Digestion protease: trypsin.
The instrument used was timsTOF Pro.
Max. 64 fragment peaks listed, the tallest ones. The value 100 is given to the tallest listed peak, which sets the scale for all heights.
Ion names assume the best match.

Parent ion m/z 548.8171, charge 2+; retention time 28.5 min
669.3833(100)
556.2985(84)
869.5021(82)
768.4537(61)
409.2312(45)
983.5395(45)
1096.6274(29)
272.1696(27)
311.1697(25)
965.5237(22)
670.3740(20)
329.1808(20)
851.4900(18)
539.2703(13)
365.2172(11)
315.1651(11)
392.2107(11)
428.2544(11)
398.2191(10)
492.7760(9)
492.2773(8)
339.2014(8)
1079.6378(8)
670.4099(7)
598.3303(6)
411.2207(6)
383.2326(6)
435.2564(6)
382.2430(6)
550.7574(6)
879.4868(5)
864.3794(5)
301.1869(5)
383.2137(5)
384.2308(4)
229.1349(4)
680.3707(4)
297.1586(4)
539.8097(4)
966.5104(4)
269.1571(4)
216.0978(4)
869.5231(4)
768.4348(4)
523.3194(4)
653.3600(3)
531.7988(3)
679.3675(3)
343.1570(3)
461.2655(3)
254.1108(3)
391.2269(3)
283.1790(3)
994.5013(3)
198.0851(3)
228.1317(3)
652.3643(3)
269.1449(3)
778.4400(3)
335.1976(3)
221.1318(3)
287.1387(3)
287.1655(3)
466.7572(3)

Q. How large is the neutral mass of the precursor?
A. Subtract 1.00728 from the m/z and multiply the result by 2: 1095.620 Da.

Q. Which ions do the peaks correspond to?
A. int. NT 216.0978, b2 228.1317, y2 272.1696, int. NTV-H2O 297.1586, a3 301.1869, b3-H2O 311.1697, int. NTV 315.1651, b3 329.1808, y5²⁺ 335.1976, y3-NH3 392.2107, int. IFH 398.2191, y3 409.2312, b4-NH3 411.2207, b4 428.2544, y7²⁺ 435.2564, y8²⁺ 492.2773, y8²⁺ M+1 492.7760, b5-H2O 523.3194, y4-NH3 539.2703, prec-H2O²⁺ 539.8097, y4 556.2985, y5-NH3 652.3643, y5 669.3833, y6 768.4537, y7-H2O 851.4900, y7 869.5021, y8-H2O 965.5237, y8-NH3 966.5104, y8 983.5395, prec 1096.6274

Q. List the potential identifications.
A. INTVIFHPR
Estimated probability: 99%